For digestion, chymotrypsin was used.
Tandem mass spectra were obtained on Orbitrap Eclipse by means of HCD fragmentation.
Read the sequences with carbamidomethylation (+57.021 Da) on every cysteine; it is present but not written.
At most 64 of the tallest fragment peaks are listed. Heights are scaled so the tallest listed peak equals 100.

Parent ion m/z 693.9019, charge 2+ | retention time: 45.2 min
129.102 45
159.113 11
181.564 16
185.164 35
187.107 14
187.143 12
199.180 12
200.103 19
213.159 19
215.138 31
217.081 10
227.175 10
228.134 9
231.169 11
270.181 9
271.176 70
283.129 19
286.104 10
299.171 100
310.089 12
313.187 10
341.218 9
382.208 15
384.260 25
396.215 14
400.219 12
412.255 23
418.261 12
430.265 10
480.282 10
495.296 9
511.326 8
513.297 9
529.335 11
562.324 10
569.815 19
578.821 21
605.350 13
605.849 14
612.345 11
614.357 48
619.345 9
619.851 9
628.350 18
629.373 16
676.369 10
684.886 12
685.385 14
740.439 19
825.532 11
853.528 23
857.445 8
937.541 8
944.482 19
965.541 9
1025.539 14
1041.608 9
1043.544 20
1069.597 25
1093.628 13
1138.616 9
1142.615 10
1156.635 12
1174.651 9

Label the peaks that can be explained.
185.164 [a2], 213.159 [b2], 231.169 [y2], 418.261 [b7-H2O^2], 569.815 [b10-H2O^2], 578.821 [b10^2], 612.345 [b5], 619.345 [b11-H2O^2], 619.851 [b11-H2O^2+i], 628.350 [b11^2], 684.886 [prec-H2O^2], 685.385 [prec-NH3^2], 740.439 [b6], 825.532 [a7], 853.528 [b7], 1041.608 [a9], 1069.597 [b9], 1138.616 [b10-H2O], 1156.635 [b10], 1174.651 [y10]

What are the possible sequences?
IVNREKLSESVL, firm

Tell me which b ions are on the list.
b2, b5, b6, b7, b9, b10 and b11.

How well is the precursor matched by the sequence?
Calculated m/z 693.9012 implies an error of +1.0 ppm.

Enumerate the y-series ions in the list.
y2 and y10.

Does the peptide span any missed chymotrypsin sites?
Missed cleavages: 1; C-terminal to L7.